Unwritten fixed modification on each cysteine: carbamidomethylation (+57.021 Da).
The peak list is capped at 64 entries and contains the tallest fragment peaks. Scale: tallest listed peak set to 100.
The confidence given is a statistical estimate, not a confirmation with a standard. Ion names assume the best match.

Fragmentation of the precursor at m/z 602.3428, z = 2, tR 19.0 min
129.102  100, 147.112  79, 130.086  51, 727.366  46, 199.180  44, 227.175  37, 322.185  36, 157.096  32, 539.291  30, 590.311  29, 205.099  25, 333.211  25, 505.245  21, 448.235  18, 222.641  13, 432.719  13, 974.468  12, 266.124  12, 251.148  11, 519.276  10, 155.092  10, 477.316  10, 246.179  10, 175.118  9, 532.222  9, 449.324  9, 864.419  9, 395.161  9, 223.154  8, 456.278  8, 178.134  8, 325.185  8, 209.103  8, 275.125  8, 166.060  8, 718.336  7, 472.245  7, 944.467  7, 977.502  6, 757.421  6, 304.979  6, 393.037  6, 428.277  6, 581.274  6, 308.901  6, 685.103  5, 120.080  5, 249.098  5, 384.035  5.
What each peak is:
129.102 y1-H2O
130.086 y1-NH3
147.112 y1
199.180 a2
209.103 internal HA
223.154 internal LH-CO
227.175 b2
246.179 y2
251.148 internal LH
275.125 internal HH
333.211 y3
432.719 y8²⁺
448.235 y4
449.324 a4
477.316 b4
519.276 y5
590.311 y6
727.366 y7
864.419 y8
977.502 y9
Top hit: ILLHHAAN(deam)SVK
Estimated probability: 98%
Formula: C54H90N16O15 | Mass error: -5.1 ppm | Matched intensity: 62% | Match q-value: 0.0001 | Taxon: Mus musculus | Neutral mass: 1202.671 Da

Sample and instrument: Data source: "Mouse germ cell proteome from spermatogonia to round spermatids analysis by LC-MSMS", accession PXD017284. Sample from Mus musculus. Conditions of this sample: material: male germ cells; fraction: fraction 3. Protein digestion was performed with trypsin. Spectra were recorded on Q Exactive HF using HCD fragmentation.